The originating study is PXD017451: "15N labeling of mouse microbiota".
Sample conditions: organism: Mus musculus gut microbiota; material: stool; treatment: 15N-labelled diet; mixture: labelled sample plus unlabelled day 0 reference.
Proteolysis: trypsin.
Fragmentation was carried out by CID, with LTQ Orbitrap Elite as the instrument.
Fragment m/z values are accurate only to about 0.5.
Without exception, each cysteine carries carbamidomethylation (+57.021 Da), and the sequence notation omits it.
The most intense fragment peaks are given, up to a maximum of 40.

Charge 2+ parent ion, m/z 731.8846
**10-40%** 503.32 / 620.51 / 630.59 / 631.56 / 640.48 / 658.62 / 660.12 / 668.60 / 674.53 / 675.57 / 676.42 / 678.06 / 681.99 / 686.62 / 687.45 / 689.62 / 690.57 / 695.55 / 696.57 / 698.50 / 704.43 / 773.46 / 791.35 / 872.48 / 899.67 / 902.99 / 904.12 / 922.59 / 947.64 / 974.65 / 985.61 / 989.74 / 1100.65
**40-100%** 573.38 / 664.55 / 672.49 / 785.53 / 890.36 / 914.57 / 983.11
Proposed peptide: SGAFDAEIVPVMVK [0.99]
Precursor mass error: +0.6 ppm
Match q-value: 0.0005
Precursor neutral mass: 1461.755 Da
Residues whose order the peaks leave open: S1-G2, A3-F4, P10-K14
Peak annotations: 573.38 = y5 | 672.49 = y6 | 785.53 = y7 | 914.57 = y8 | 985.61 = y9 | 1100.65 = y10 | 660.12 = y12^2+ | 791.35 = b8 | 890.36 = b9 | 773.46 = b8-H2O | 872.48 = b9-H2O